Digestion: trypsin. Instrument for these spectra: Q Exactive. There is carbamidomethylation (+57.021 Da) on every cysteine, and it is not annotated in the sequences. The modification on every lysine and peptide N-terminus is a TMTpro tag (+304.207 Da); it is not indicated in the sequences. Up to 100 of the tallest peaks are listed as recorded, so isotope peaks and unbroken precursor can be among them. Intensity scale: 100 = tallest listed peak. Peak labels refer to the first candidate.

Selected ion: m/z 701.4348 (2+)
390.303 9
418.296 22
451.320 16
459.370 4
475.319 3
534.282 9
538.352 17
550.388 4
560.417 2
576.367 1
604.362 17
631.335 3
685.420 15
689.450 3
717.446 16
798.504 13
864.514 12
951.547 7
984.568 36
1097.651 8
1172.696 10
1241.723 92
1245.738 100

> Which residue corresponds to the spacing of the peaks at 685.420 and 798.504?
A residue mass of 113.084, that of leucine or isoleucine (L/I), matches the observed gap of 113.084.

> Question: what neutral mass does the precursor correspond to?
1400.855 Da. Working: subtract the proton mass 1.00728 from the m/z, then multiply by 2.

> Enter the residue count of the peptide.
Length: 7 residues.

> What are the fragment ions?
y1 +K 451.320
y2 +S 538.352
y3 +F 685.420
y4 +L 798.504
y6 +GE 984.568
b1 +I 418.296
b2 +G 475.319
b3 +E 604.362
b4 +L 717.446
b5 +F 864.514
b6 +S 951.547
a1 390.303
a3 576.367
a4 689.450

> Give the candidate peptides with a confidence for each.
IGELFSK (prob. 99%)

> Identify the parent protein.
DNA-dependent protein kinase catalytic subunit (PRKDC, P78527), residues 149 to 155.

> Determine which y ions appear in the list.
y1, y2, y3, y4 and y6.